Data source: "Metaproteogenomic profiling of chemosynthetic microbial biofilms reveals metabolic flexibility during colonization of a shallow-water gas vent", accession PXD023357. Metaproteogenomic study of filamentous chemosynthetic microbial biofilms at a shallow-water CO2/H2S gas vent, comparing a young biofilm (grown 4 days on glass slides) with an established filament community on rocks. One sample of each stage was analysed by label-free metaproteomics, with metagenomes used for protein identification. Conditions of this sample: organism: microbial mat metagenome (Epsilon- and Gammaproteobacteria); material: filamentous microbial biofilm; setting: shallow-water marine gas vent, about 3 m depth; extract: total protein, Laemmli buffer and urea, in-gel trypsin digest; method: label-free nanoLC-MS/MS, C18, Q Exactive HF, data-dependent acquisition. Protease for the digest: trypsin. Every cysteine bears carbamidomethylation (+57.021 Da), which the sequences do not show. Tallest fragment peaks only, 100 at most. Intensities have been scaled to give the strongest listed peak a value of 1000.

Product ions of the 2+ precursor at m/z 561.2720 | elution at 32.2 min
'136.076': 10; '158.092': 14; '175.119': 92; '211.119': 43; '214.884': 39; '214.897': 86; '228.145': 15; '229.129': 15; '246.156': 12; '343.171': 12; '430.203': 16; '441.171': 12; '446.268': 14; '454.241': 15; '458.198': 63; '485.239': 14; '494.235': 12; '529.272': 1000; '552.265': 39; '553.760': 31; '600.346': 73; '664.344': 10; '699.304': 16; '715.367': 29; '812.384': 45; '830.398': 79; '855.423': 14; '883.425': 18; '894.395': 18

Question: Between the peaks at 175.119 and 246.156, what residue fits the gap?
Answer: Delta = 71.037; match: alanine (A) (residue mass 71.037).

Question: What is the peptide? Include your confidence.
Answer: ARDDAM[+15.9949]SLAR
Probability correct: 99%

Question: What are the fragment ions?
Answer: 158.092 y1-NH3; 175.119 y1; 211.119 b2-NH3; 228.145 b2; 229.129 y2-NH3; 246.156 y2; 343.171 b3; 430.203 a4; 441.171 b4-NH3; 446.268 y4; 458.198 b4; 529.272 prec-CH4SO(2+); 552.265 prec-H2O(2+); 600.346 y6-CH4SO; 664.344 y6; 699.304 b7-CH4SO; 715.367 y7-CH4SO; 812.384 b8-CH4SO; 830.398 y8-CH4SO; 883.425 b9-CH4SO; 894.395 y8